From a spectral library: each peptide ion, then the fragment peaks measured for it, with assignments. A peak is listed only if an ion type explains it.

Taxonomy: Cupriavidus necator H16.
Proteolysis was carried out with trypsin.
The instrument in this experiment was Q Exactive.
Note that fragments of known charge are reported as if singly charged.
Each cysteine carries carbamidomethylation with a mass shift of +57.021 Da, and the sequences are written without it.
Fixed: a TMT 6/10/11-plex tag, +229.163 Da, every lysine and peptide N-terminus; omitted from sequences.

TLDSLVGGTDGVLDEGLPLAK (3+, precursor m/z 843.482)
m=102.056 h=8 "Imm-E"
m=143.119 h=6 "internal GL-CO"
m=157.098 h=6 "internal VG"
m=171.114 h=7 "internal GL"
m=183.114 h=8 "internal SL-H2O"
m=183.150 h=23 "internal LP-CO"
m=187.072 h=7 "internal EG"
m=201.124 h=7 "internal SL"
m=211.145 h=12 "internal LP"
m=216.099 h=6 "internal GGT"
m=217.083 h=5 "internal TD"
m=229.120 h=9 "internal LD"
m=230.171 h=76 "intact tag"
m=245.078 h=8 "internal DE"
m=272.126 h=7 "internal DGV"
m=274.105 h=5 "internal GTD"
m=329.229 h=16 "y4^2"
m=331.126 h=6 "internal GGTD"
m=376.277 h=44 "y1"
m=447.315 h=35 "y2"
m=559.331 h=9 "b3"
m=560.398 h=11 "y3"
m=646.361 h=14 "b4"
m=657.451 h=100 "y4"
m=759.444 h=31 "b5"
m=827.555 h=7 "y6"
m=840.499 h=5 "b6-H2O"
m=858.515 h=42 "b6"
m=915.534 h=10 "b7"
m=972.558 h=5 "b8"
m=1071.619 h=5 "y8"
m=1073.597 h=5 "b9"
m=1245.649 h=20 "b11"
m=1316.720 h=6 "a12"
m=1344.718 h=6 "b12"
ID confidence: 99%

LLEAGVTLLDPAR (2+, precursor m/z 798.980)
m=102.056 h=4 "Imm-E"
m=112.088 h=4 "Imm-R-NH3"
m=141.103 h=4 "internal PA-CO"
m=157.098 h=3 "internal GV"
m=158.094 h=5 "y1-NH3"
m=169.098 h=6 "internal PA"
m=175.120 h=35 "y1"
m=229.131 h=3 "y2-NH3"
m=230.172 h=43 "intact tag"
m=258.109 h=2 "internal EAG"
m=315.262 h=9 "a1"
m=326.185 h=11 "y3-NH3"
m=343.211 h=100 "y3"
m=343.256 h=19 "b1"
m=456.341 h=11 "b2"
m=557.389 h=2 "a3"
m=585.384 h=14 "b3"
m=656.422 h=7 "b4"
m=713.442 h=11 "b5"
m=784.520 h=3 "a6"
m=812.511 h=9 "b6"
m=895.551 h=4 "b7-H2O"
m=913.559 h=7 "b7"
m=941.547 h=3 "y9"
m=1008.635 h=4 "b8-H2O"
m=1012.583 h=5 "y10"
m=1026.645 h=3 "b8"
m=1141.625 h=4 "y11"
m=1254.752 h=19 "b10"
m=1596.959 h=41 "prec"
ID confidence: 99%